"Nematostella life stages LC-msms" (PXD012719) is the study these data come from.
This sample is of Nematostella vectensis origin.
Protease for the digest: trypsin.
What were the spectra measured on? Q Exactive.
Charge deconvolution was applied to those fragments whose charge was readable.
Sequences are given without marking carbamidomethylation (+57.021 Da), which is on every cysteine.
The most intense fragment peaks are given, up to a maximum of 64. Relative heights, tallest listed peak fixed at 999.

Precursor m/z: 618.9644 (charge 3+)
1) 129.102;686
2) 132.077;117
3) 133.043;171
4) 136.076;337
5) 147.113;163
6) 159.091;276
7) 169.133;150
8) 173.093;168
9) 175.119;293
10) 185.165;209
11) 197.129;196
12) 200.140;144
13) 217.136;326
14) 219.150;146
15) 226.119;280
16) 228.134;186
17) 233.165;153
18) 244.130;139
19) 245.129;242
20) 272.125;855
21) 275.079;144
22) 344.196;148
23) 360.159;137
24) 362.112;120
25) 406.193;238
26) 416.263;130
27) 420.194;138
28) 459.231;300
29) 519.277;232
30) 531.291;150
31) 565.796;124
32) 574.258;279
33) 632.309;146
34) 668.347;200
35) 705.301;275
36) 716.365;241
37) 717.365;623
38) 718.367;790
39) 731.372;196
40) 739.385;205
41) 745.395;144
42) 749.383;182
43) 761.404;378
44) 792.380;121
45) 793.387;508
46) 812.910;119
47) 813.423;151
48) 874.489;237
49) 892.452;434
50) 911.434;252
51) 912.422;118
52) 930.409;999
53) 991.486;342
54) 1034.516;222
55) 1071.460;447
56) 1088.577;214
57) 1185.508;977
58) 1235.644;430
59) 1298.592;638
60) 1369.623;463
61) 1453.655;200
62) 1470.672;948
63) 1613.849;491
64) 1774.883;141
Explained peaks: 175.119 = y(1), 416.263 = y(3), 531.291 = y(4), 668.347 = y(5), 739.385 = y(6), 911.434 = y(8), 1071.460 = y(9), 1185.508 = y(10), 1298.592 = y(11), 1369.623 = y(12), 1470.672 = y(13), 792.380 = y(14) 2+, 272.125 = b(3), 1453.655 = y(13)-NH3, 244.130 = a(3), 133.043 = Imm-C(cam)
Candidates, best first:
#1 GDVITALNCGDAHDQLR, 99%
Modified residues: only the fixed ones; Calculated mass: 1853.8690 Da; Mass error: +1.3 ppm; Share of listed intensity explained: 32%; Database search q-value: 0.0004; Taxon: Nematostella vectensis; Precursor neutral mass: 1853.871 Da